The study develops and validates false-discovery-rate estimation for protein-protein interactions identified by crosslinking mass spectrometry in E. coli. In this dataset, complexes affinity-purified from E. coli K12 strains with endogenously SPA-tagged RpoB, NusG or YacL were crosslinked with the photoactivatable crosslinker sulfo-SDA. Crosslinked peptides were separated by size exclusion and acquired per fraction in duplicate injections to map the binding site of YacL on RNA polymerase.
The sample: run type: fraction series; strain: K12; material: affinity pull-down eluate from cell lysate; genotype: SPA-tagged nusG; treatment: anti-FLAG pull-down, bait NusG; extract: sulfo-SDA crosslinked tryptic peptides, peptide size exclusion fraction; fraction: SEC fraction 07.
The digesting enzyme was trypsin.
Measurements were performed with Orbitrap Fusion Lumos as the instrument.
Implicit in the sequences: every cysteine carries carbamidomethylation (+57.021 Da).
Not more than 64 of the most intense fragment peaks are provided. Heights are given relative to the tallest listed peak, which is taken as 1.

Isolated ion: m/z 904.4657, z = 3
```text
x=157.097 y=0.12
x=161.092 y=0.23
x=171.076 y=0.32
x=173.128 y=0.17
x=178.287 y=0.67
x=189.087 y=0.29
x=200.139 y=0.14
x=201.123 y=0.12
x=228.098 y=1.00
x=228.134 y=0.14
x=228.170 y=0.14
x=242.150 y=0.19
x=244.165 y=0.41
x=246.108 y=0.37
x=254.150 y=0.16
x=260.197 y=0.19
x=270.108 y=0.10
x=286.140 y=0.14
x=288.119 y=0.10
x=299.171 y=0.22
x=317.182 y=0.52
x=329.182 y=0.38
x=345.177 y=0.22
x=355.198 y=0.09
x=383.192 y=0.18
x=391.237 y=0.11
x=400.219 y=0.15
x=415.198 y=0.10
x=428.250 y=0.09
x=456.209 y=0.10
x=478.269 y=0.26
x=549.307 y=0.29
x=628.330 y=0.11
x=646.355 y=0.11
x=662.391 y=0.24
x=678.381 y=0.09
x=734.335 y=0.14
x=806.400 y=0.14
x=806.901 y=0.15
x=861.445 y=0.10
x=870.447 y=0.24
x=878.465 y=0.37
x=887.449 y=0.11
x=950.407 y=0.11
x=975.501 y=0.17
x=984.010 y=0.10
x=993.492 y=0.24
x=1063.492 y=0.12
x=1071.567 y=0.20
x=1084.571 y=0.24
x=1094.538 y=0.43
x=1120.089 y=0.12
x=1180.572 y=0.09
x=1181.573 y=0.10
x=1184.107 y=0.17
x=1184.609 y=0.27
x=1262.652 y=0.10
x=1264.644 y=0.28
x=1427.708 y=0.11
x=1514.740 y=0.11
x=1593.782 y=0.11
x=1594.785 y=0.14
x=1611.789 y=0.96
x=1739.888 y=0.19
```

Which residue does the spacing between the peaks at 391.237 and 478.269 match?
They sit 87.032 apart, and that matches serine (S) (residue mass 87.032).

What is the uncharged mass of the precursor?
2710.375 Da = 3 × (m/z − 1.00728).

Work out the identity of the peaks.
260.197 y2, 391.237 y3, 478.269 y4, 549.307 y5, 662.391 y6, 878.465 y8, 993.492 y9, 1094.538 y10, 1264.644 y12, 1427.708 y13, 1514.740 y14, 1611.789 y15, 806.400 y15++, 1739.888 y16, 870.447 y16++, 984.010 y18++, 1184.107 y22++, 189.087 b2, 246.108 b3, 345.177 b4, 861.445 y8-NH3, 1593.782 y15-H2O, 171.076 b2-H2O, 228.098 b3-H2O, 456.209 b5-H2O, 161.092 a2, 317.182 a4, 157.097 int(GV), 173.128 int(SI-CO), 200.139 int(QV-CO), 201.123 int(SI), 228.134 int(QV), 228.170 int(VK), 242.150 int(IQ), 270.108 int(EAS-H2O), 286.140 int(GVE), 288.119 int(EAS), 329.182 int(SIQ), 400.219 int(ASIQ), 428.250 int(SIQV), 806.901 y15++ 13C, 1184.609 y22++ 13C, 1594.785 y15-H2O 13C

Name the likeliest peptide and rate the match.
STGVEASIQVKPSYGLTDSEIASMIK
Assignment confidence: almost certain, 99%

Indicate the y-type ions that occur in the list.
y2, y3, y4, y5, y6, y8, y9, y10, y12, y13, y14, y15, y16, y18 and y22.